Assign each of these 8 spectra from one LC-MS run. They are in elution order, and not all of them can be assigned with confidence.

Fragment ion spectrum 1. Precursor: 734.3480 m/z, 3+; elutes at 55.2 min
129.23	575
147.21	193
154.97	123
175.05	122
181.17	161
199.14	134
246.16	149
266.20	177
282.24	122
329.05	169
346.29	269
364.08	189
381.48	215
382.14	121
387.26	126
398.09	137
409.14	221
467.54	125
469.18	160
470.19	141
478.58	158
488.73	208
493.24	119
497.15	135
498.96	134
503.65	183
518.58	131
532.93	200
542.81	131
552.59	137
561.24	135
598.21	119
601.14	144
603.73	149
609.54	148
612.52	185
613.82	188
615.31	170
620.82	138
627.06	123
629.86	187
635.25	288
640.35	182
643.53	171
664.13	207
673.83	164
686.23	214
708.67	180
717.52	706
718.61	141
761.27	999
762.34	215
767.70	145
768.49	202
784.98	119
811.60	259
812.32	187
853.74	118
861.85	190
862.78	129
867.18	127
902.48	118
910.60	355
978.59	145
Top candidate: IST[Phospho]PTSTPTTASSKPSSSGGNR (prob. 55%); IS[Phospho]TPTSTPTTASSKPSSSGGNR (prob. 35%)
Assigned peaks for the leading candidate:
m/z 175.05: y1
m/z 346.29: y3
m/z 364.08: b3-H2O
m/z 382.14: b3
m/z 717.52: y15 2+
m/z 761.27: y8
m/z 762.34: y8 isotope
m/z 811.60: y17 2+
m/z 861.85: y18 2+
m/z 910.60: y19 2+

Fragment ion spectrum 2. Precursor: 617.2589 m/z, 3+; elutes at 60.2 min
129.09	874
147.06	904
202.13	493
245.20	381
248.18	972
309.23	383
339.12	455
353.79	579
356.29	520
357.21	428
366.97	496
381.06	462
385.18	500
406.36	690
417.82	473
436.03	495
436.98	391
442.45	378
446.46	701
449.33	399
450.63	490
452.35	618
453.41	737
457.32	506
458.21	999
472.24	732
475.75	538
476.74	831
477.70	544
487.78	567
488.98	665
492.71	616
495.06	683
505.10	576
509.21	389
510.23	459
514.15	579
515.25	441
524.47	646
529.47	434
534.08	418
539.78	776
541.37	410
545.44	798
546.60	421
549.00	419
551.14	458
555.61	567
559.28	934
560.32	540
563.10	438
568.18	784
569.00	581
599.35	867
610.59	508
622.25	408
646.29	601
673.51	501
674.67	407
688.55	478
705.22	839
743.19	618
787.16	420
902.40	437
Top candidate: KSDSGTNDDKGGAS[Phospho]TSDK (prob. 30%); KSDSGTNDDKGGASTS[Phospho]DK (prob. 10%); KSDSGTNDDKGGAST[Phospho]SDK (prob. 10%); RSTSMES[Phospho]ANTPNMDTK (prob. 10%)
Assigned peaks for the leading candidate:
m/z 147.06: y1

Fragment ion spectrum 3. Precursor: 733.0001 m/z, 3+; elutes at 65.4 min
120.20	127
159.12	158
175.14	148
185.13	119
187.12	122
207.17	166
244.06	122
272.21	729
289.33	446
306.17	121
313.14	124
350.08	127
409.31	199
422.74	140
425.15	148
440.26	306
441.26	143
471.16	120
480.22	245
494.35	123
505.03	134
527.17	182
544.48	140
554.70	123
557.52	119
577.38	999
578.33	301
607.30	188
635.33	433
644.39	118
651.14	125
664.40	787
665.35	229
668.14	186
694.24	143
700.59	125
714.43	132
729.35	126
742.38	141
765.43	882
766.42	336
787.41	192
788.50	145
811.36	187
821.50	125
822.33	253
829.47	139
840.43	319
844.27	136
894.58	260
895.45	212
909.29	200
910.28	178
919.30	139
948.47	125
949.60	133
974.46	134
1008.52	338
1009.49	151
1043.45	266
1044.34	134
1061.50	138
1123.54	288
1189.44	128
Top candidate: TRS[Phospho]LSSQSFDNETSPAHPR (prob. 40%); TRSLS[Phospho]SQSFDNETSPAHPR (prob. 35%); T[Phospho]RSLSSQSFDNETSPAHPR (prob. 15%)
Assigned peaks for the leading candidate:
m/z 120.20: Imm-F
m/z 175.14: y1
m/z 272.21: y2
m/z 289.33: y5 2+
m/z 313.14: b5 2+
m/z 409.31: y3
m/z 425.15: b3
m/z 440.26: b4-H3PO4
m/z 480.22: y4
m/z 505.03: y9 2+
m/z 577.38: y5
m/z 578.33: y5 isotope
m/z 607.30: b5-H2O
m/z 635.33: y11 2+
m/z 664.40: y6
m/z 665.35: y6 isotope
m/z 700.59: parent-H3PO4 3+
m/z 742.38: b7-H3PO4
m/z 765.43: y7
m/z 766.42: y7 isotope
m/z 829.47: b8-H3PO4
m/z 840.43: b7
m/z 894.58: y8
m/z 1008.52: y9
m/z 1009.49: y9 isotope
m/z 1123.54: y10
m/z 1189.44: b10

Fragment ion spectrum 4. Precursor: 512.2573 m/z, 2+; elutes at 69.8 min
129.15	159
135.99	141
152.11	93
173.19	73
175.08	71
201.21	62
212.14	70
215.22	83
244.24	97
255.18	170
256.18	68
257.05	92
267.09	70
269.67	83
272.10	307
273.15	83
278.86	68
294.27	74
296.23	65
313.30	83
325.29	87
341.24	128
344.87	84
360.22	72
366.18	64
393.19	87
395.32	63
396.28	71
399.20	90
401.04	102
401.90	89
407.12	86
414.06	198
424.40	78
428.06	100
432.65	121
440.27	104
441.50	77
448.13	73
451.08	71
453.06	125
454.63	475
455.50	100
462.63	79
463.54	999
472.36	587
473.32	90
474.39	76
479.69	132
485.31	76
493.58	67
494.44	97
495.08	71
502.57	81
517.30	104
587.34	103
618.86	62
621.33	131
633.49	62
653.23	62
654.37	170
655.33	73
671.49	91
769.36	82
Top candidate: RDS[Phospho]LSIPR (prob. 95%); RDSLS[Phospho]IPR (prob. 5%)
Assigned peaks for the leading candidate:
m/z 129.15: a1
m/z 175.08: y1
m/z 244.24: a2
m/z 255.18: b2-NH3 or y2-NH3
m/z 272.10: y2 or b2
m/z 341.24: b3-H3PO4
m/z 463.54: parent-H3PO4 2+
m/z 472.36: y4
m/z 473.32: y4 isotope
m/z 621.33: b5-H2O
m/z 654.37: y6-H3PO4 or b6-H3PO4
m/z 769.36: y7-H3PO4

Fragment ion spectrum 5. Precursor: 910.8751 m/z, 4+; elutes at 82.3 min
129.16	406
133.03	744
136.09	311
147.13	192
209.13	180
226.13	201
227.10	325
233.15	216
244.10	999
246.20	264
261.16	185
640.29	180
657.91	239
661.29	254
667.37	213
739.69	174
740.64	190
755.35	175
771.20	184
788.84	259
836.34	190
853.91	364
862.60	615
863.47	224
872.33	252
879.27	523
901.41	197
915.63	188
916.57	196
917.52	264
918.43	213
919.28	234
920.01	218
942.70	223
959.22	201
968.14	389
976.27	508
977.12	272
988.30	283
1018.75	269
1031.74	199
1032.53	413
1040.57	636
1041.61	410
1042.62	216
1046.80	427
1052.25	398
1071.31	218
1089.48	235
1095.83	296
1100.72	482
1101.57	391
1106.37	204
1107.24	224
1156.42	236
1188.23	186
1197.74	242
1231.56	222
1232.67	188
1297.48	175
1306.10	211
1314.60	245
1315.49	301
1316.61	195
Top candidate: DQYEQDHEDATMENLS[Phospho]LNDRDGGGDNHEEVK (prob. 99%)
Assigned peaks:
m/z 129.16: y1-H2O
m/z 136.09: Imm-Y
m/z 147.13: y1
m/z 226.13: b2-H2O
m/z 227.10: b2-NH3
m/z 244.10: b2
m/z 246.20: y2
m/z 755.35: y6
m/z 853.91: b14 2+ or b22-H3PO4 3+
m/z 862.60: y16-H3PO4 2+
m/z 901.41: b15-H2O 2+
m/z 968.14: y17 2+
m/z 976.27: y18-H3PO4 2+
m/z 1046.80: b27 3+
m/z 1089.48: y19 2+
m/z 1107.24: b18 2+
m/z 1156.42: y11
m/z 1231.56: b10
m/z 1232.67: b10 isotope
m/z 1315.49: b11-NH3
m/z 1316.61: b11-NH3 isotope

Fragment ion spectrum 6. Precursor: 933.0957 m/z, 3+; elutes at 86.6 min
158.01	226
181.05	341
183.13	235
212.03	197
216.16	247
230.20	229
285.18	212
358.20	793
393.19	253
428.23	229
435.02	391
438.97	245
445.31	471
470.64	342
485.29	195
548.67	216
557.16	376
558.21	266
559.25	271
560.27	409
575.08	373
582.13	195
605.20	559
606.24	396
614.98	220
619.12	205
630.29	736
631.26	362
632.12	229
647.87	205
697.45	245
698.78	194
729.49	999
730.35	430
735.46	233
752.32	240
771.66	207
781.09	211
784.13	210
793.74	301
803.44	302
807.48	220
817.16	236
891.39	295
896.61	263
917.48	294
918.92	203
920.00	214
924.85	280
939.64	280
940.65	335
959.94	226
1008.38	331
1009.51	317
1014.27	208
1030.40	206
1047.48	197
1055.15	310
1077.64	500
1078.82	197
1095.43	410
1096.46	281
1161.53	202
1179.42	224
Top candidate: EDDNTPAGHAGNPTNISS[Phospho]PIVANSPNK (prob. 70%); EDDNTPAGHAGNPTNIS[Phospho]SPIVANSPNK (prob. 15%)
Assigned peaks for the leading candidate:
m/z 358.20: y3
m/z 428.23: y4-NH3
m/z 445.31: y4
m/z 557.16: b5-H2O
m/z 559.25: y5
m/z 575.08: b5
m/z 630.29: y6
m/z 631.26: y6 isotope
m/z 729.49: y7
m/z 730.35: y7 isotope
m/z 939.64: y9
m/z 1008.38: b10
m/z 1047.48: b11-H2O
m/z 1095.43: y11-H3PO4
m/z 1096.46: y11-H3PO4 isotope
m/z 1161.53: b12-H2O
m/z 1179.42: b12

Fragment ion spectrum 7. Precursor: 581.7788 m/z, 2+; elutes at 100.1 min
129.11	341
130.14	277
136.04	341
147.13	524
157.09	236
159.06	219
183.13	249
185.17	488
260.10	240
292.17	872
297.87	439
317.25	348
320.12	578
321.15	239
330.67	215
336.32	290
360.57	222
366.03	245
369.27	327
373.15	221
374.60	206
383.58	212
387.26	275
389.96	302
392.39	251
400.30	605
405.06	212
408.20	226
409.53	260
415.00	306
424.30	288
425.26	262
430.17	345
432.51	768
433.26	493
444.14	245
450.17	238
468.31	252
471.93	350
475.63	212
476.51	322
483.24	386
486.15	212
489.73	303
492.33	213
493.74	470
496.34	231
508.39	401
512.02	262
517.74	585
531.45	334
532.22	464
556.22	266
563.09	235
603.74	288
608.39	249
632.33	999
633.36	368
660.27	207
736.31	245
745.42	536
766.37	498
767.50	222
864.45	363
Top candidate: S[Phospho]SYITVDGIK (prob. 50%); SS[Phospho]YITVDGIK (prob. 45%)
Assigned peaks for the leading candidate:
m/z 129.11: y1-H2O
m/z 136.04: Imm-Y
m/z 147.13: y1
m/z 157.09: b2-H3PO4
m/z 260.10: y2
m/z 317.25: y3
m/z 320.12: b3-H3PO4
m/z 432.51: y4
m/z 433.26: b4-H3PO4
m/z 531.45: y5
m/z 632.33: y6 or b5
m/z 745.42: y7

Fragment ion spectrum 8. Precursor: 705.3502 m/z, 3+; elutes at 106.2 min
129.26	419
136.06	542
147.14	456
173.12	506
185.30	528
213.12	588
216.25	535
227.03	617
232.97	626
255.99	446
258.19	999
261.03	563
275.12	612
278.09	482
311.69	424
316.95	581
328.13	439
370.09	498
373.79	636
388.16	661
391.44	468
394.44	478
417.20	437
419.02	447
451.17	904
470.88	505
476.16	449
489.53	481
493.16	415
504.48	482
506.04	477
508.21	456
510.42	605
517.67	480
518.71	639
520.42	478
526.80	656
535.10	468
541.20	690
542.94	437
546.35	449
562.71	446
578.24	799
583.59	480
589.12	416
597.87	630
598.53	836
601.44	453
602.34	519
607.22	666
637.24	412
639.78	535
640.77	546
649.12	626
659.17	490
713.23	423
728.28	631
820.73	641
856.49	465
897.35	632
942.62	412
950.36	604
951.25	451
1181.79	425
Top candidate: TNTATSPYQSLANS[Phospho]PLIQK (prob. 90%)
Assigned peaks:
m/z 136.06: Imm-Y
m/z 147.14: y1
m/z 275.12: y2
m/z 388.16: y3 or b4
m/z 639.78: y11 2+
m/z 950.36: y8
m/z 951.25: y8 isotope

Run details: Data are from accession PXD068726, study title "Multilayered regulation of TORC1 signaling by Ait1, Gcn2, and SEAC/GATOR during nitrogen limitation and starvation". Biological source: Saccharomyces cerevisiae. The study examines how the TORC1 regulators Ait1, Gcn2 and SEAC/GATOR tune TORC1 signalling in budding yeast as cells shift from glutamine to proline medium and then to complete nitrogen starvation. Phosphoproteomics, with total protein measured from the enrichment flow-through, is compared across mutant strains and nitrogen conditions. Enzyme: trypsin. The instrument used was Orbitrap Fusion Lumos. Fragment m/z values are accurate only to about 0.5.